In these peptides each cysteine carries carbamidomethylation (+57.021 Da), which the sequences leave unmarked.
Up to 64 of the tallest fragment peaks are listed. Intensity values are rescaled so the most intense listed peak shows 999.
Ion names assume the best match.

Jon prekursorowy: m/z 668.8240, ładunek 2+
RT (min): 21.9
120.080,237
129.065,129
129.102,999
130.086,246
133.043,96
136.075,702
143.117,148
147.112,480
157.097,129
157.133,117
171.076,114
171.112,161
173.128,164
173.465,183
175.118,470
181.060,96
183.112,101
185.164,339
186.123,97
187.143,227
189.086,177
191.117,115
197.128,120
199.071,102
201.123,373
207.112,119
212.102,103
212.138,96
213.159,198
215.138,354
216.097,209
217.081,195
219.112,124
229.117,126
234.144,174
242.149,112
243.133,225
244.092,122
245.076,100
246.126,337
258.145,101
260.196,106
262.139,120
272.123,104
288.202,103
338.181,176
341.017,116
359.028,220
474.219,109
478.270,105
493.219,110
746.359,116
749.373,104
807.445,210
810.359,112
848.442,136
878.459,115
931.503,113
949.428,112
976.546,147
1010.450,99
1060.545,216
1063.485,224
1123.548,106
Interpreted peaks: y1-18 = 129.10; y1-17 = 130.09; y1 = 147.11; b2-17 = 199.07; b2 = 216.10; y2 = 234.14; y4 = 478.27; y8 = 878.46
Potential peptides: {"TNDQEGTIMLSK": "probable, 90%"}
PTMs: none | Formula: C54H93N15O22S | Calculated monoisotopic mass: 1335.6340 Da | Precursor error: -0.4 ppm | Explained intensity: 20% | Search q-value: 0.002 | Stretches of unproven order: T1-N2, D3-Q4, E5-I8, M9-L10

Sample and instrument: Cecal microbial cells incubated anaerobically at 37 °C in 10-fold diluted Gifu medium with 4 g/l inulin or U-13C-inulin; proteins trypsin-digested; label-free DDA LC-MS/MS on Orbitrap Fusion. The protein sample was treated with trypsin for digestion. The spectra come from Orbitrap Fusion, and fragmentation was by HCD.